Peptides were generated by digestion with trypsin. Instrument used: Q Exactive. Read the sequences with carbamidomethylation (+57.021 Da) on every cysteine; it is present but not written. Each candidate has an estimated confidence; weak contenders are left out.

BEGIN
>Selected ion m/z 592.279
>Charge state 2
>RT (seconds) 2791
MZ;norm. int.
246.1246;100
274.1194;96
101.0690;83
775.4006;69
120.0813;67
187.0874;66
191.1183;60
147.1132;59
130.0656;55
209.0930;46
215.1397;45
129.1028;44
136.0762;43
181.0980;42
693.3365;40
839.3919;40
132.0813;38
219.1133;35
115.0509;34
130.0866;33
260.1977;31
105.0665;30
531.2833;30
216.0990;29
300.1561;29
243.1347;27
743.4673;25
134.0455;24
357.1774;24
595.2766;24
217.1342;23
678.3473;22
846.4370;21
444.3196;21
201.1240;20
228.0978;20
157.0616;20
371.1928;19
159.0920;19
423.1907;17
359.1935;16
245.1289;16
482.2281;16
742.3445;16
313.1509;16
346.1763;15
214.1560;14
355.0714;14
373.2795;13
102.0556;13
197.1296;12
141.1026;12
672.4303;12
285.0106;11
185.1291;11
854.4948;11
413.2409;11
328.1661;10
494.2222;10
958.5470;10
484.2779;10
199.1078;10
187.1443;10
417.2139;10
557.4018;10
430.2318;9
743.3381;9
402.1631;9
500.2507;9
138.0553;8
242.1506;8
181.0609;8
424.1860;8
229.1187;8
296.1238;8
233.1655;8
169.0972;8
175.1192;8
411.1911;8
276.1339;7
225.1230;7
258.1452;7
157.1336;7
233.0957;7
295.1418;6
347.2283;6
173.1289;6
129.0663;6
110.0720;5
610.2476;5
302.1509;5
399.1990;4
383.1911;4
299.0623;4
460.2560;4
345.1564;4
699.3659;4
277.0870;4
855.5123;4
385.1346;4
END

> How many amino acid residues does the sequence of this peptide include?
Peptide length = 10 residues.

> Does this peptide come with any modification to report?
Yes, specifically oxidation on M8.

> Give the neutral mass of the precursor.
By the relation M = (m/z − 1.00728) × 2, M is 1182.543 Da.

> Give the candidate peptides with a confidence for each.
SWAPFTAM(+15.99)EK
Estimated probability: 99%

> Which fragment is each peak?
147.1132 (y1); 423.1907 (y3); 595.2766 (y5); 742.3445 (y6); 839.3919 (y7); 274.1194 (b2); 345.1564 (b3); 129.1028 (y1-H2O); 130.0866 (y1-NH3); 258.1452 (y2-H2O); 359.1935 (y3-CH4SO); 430.2318 (y4-CH4SO); 678.3473 (y6-CH4SO); 775.4006 (y7-CH4SO); 846.4370 (y8-CH4SO); 246.1246 (a2); 328.1661 (int. PFT-H2O); 346.1763 (int. PFT); 417.2139 (int. APFT); 102.0556 (imm E); 120.0813 (imm F); 159.0920 (imm W)

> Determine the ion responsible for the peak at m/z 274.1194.
The ion b2 accounts for m/z 274.1194: the first 2 residues (SW), charge 1+.

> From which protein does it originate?
Carbamoyltransferase YgeW (HMPREF9195_00459, A0AA87TH88, Treponema medium), residues 272 to 281.